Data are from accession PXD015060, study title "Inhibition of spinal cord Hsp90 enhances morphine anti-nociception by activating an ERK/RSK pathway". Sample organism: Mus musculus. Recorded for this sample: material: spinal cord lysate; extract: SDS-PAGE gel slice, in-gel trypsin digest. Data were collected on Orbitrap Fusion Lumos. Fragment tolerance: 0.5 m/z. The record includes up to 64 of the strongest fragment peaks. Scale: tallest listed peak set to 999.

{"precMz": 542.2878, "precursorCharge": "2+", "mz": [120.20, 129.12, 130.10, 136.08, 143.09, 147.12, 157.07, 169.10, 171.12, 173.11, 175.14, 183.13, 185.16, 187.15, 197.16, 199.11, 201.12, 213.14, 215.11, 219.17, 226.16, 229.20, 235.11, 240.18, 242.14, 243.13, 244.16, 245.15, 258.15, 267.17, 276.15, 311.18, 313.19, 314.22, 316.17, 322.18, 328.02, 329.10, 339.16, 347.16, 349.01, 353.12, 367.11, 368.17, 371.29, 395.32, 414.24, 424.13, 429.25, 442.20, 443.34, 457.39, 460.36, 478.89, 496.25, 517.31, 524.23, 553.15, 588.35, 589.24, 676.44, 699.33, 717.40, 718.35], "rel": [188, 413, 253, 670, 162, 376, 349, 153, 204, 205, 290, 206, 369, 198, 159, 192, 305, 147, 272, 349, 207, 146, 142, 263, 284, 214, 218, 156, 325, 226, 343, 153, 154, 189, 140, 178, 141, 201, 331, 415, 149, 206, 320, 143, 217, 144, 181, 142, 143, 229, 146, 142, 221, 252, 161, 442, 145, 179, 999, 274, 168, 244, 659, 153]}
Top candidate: [-17.0265]-QAALEAGLAEK
Reliability: very high, 99%
PTMs: ammonia loss on the N-terminus
Source protein: Valine--tRNA ligase, mitochondrial (Vars2, Q3U2A8)
Position in protein: 55-65
Order not shown by the fragments: Q1-A2, A3-L4
Ion assignments: 588.35 -> y6 | 717.40 -> y7 | 517.31 -> y5 | 347.16 -> y3 | 129.12 -> y1-H2O | 147.12 -> y1 | 276.15 -> y2 | 367.11 -> b4 | 589.24 -> y6 iso1 | 699.33 -> y7-H2O | 460.36 -> y4 | 226.16 -> a3 | 183.13 -> b2 | 496.25 -> b5 | 718.35 -> y7 iso1